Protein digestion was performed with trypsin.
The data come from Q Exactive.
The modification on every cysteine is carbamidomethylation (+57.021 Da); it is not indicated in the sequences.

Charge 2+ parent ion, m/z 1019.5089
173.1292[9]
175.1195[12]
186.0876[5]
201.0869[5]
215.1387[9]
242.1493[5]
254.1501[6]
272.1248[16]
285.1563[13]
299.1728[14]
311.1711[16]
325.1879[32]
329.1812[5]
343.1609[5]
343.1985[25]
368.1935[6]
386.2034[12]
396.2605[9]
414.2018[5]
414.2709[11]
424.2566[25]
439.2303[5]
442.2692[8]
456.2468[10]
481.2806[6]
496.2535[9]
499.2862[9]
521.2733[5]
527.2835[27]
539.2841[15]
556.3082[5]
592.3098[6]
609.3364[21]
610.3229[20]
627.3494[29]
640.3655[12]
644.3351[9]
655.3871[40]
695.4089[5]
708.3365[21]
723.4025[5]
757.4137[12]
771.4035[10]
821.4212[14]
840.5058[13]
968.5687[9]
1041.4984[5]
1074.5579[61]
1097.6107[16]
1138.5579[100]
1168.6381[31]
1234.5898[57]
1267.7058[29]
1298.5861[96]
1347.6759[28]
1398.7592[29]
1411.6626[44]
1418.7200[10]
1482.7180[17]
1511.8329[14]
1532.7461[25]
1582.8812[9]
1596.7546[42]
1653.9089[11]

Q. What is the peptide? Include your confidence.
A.
- AGITVNAICPGYIGTEM(ox)VR 0.99

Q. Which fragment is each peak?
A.
175.1195 → y1
186.0876 → internal-NA
215.1387 → internal-IT
242.1493 → b3
285.1563 → internal-VNA
299.1728 → internal-NAI
325.1879 → b4-H2O
343.1985 → b4
386.2034 → internal-TVNA
414.2709 → a5
424.2566 → b5-H2O
442.2692 → b5
539.2841 → b6-NH3
556.3082 → b6
609.3364 → b7-H2O
610.3229 → b7-NH3
627.3494 → b7
644.3351 → y6-CH4SO
708.3365 → y6
723.4025 → b8-NH3
821.4212 → y7
1041.4984 → y9
1074.5579 → y10-CH4SO
1138.5579 → y10
1234.5898 → y11-CH4SO
1298.5861 → y11
1347.6759 → y12-CH4SO
1411.6626 → y12
1418.7200 → y13-CH4SO
1482.7180 → y13
1596.7546 → y14

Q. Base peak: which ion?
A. The peak at m/z 1138.5579 comes from y10, that is, the last 10 residues (PGYIGTEMVR), charge 1+.

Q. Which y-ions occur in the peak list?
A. y1, y6, y7, y9, y10, y11, y12, y13 and y14.

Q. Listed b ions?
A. b3, b4, b5, b6 and b7.

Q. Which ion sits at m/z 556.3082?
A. m/z 556.3082 represents b6, namely the first 6 residues (AGITVN), charge 1+.